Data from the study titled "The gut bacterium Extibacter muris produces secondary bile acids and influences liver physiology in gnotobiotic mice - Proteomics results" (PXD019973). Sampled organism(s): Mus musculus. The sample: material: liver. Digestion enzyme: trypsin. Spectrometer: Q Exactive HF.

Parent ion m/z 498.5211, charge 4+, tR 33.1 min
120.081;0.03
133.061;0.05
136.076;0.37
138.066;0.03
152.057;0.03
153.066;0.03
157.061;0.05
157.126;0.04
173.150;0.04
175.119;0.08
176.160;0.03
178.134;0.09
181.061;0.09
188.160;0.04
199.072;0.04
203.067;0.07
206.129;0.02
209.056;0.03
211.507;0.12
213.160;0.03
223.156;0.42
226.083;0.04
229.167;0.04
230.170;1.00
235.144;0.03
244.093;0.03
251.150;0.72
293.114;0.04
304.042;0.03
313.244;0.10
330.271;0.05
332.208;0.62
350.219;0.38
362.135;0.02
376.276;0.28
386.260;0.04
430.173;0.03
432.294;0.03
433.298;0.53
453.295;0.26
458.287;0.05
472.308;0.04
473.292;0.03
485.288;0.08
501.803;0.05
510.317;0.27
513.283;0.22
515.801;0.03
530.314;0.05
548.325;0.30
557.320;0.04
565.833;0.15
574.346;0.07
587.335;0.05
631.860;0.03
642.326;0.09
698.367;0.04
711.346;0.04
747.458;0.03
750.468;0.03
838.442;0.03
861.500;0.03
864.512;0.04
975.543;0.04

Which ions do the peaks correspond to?
376.276 (y1); 433.298 (y2); 548.325 (y3); 453.295 (y4(2+)); 510.317 (y5(2+)); 574.346 (y6(2+)); 631.860 (y7(2+)); 251.150 (b2); 350.219 (b3); 513.283 (b4); 642.326 (b5); 530.314 (y3-18); 501.803 (y5-17(2+)); 565.833 (y6-17(2+)); 332.208 (b3-18); 711.346 (b6-18); 223.156 (a2); 485.288 (a4); 203.067 (SD internal); 213.160 (LV internal); 244.093 (DQ internal); 293.114 (YE internal); 472.308 (NK[+229.1629] internal); 473.292 (K[+229.1629]D internal); 587.335 (NK[+229.1629]D internal); 136.076 (imm(Y)); 230.170 (intact tag)

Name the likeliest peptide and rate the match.
1) HLVYESDQNK[+229.1629]DGK[+229.1629] [99%]